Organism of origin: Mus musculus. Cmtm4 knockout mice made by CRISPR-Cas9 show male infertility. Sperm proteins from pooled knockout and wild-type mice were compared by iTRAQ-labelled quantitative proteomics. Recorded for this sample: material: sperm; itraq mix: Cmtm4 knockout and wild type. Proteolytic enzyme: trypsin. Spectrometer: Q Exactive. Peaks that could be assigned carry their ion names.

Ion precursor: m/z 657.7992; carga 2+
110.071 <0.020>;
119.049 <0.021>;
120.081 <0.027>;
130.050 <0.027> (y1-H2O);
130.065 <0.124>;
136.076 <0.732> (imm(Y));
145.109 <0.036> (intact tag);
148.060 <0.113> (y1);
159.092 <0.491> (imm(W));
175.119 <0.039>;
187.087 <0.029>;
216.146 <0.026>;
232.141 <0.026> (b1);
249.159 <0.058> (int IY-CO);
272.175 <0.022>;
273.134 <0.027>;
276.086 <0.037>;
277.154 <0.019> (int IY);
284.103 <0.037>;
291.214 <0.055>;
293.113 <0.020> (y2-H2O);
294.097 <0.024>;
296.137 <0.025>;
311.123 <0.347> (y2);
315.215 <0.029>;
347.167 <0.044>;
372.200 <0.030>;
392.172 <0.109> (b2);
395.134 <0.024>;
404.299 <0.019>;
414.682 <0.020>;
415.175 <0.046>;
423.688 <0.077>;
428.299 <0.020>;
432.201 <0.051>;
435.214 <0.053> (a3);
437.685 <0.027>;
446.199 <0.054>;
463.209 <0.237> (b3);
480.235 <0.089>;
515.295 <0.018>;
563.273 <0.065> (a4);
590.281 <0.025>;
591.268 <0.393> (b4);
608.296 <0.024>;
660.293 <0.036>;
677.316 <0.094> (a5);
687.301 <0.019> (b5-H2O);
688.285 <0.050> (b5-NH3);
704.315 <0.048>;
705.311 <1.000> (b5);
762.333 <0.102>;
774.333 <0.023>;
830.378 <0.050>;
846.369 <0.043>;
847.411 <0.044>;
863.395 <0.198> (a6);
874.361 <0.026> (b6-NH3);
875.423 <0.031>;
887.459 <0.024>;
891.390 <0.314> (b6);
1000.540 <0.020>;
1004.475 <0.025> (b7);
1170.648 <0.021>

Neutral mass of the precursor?
Take the m/z, subtract 1.00728, multiply what remains by 2, and you get 1313.584 Da.

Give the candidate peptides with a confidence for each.
(itraq4)-SC(cam)AQNWIYE, 0.99

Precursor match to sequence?
Theoretical m/z = 657.7989, thus error = +0.5 ppm.

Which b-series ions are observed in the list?
b1, b2, b3, b4, b5, b6 and b7.

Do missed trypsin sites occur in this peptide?
Missed sites: 0.